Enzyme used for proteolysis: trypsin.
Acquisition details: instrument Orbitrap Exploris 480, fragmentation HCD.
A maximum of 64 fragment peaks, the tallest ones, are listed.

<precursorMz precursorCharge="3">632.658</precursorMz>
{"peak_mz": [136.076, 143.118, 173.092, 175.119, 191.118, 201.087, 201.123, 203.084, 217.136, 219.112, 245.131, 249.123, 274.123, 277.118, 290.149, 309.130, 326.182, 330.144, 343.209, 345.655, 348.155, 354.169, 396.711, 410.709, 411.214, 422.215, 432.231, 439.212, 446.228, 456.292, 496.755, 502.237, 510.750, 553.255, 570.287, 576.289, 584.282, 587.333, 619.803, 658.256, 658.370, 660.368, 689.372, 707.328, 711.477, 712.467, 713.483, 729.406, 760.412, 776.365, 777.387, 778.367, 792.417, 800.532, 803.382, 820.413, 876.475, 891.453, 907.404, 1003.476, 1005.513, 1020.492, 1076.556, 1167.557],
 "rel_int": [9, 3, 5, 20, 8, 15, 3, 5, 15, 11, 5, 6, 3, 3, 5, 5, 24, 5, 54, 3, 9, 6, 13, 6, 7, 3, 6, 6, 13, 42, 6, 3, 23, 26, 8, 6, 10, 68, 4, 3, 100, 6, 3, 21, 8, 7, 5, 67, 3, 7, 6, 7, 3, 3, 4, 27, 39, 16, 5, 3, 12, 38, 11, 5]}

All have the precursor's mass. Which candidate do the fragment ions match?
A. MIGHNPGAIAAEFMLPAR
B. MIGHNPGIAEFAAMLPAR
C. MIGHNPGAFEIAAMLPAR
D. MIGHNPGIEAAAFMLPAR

Option B: MIGHNPGIAEFAAMLPAR.

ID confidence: 99%
Peaks accounted for: 173.092 = int AE-CO, 175.119 = y1, 191.118 = int FA-CO, 201.087 = int AE, 203.084 = int AM, 217.136 = a2, 219.112 = int FA, 245.131 = b2, 249.123 = int EF-CO, 274.123 = int AAM, 277.118 = int EF, 290.149 = int FAA, 309.130 = int GHN, 326.182 = y3-NH3, 330.144 = int AEF-H2O, 343.209 = y3, 345.655 = b7-NH3++, 348.155 = int AEF, 354.169 = b7++, 410.709 = b8++, 411.214 = a4, 422.215 = int IGHN, 439.212 = b4, 446.228 = b9++, 456.292 = y4, 502.237 = b10-NH3++, 510.750 = b10++, 553.255 = b5, 584.282 = b11++, 587.333 = y5, 619.803 = b12++, 658.370 = y6, 707.328 = b7, 729.406 = y7, 777.387 = b15++, 792.417 = a8, 803.382 = b8-NH3, 820.413 = b8, 876.475 = y8, 891.453 = b9, 1005.513 = y9, 1020.492 = b10, 1076.556 = y10, 1167.557 = b11